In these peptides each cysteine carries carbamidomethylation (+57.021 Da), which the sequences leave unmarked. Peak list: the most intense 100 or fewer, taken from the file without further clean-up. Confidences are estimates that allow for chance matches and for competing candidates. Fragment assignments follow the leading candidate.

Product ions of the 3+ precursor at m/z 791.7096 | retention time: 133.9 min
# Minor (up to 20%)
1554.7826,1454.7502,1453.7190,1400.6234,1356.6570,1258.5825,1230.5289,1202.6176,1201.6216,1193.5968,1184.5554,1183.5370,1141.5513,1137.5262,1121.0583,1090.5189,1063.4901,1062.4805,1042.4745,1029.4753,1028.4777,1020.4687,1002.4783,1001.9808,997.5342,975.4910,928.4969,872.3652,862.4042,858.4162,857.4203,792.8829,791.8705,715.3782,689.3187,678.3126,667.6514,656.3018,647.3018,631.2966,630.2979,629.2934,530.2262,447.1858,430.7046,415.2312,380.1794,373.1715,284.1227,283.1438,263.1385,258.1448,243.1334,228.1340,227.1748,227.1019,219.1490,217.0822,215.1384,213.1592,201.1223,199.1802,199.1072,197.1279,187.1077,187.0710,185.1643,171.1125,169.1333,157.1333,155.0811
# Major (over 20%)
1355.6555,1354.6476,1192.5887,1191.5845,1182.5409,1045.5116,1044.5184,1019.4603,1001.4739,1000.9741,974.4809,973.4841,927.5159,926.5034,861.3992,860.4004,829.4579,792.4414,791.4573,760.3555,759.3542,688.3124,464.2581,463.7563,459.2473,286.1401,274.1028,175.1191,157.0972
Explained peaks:
175.1191  y1
459.2473  y3
631.2966  y5
688.3124  y6
759.3542  y7
380.1794  y7(2+)
860.4004  y8
430.7046  y8(2+)
973.4841  y9
1044.5184  y10
1191.5845  y11
1354.6476  y12
1453.7190  y13
1554.7826  y14
1000.9741  y18(2+)
1137.5262  y21(2+)
157.0972  b2
286.1401  b3
373.1715  b4
1019.4603  b10
1182.5409  b11
1400.6234  b13
258.1448  a3
155.0811  int. PG
187.0710  int. GE
197.1279  int. LT-H2O
201.1223  int. TV
215.1384  int. LT
217.0822  int. ES
263.1385  int. VY
274.1028  int. GES
284.1227  int. PGE
447.1858  int. PGEY
647.3018  int. PGEYTV
689.3187  y6 13C
760.3555  y7 13C
861.3992  y8 13C
862.4042  y8 13C2
974.4809  y9 13C
975.4910  y9 13C2
1001.4739  y18(2+) 13C
1001.9808  y18(2+) 13C2
1002.4783  y18(2+) 13C3
1020.4687  b10 13C
1183.5370  b11 13C
1192.5887  y11 13C
1193.5968  y11 13C2
1355.6555  y12 13C
1356.6570  y12 13C2
Assignment: VGESPGEYTVYFALTAGGDHFR
Estimated confidence: very strong, 99%
Modified residues: none
Theoretical neutral mass: 2372.1073 Da
Explained intensity: 57%
Backbone bonds with an ion: 16 of 21
From protein: Uncharacterized lipoprotein aq_1262 (aq_1262, O67301)
Location: 433-454
Species: Aquifex aeolicus
Precursor neutral mass: 2372.107 Da
Stretches of unproven order: P5-Y8, G18-D19, H20-F21

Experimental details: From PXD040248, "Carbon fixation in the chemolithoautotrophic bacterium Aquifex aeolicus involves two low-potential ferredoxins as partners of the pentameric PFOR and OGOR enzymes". In terms of species, the sample is from Aquifex aeolicus. The sample: strain: VF5; material: cells; medium: SME mineral medium with thiosulfate under H2/CO2; time: late exponential phase; extract: total protein extract (5% SDS), S-Trap digestion. Proteolytic enzyme: trypsin. Measured on Q Exactive (HCD).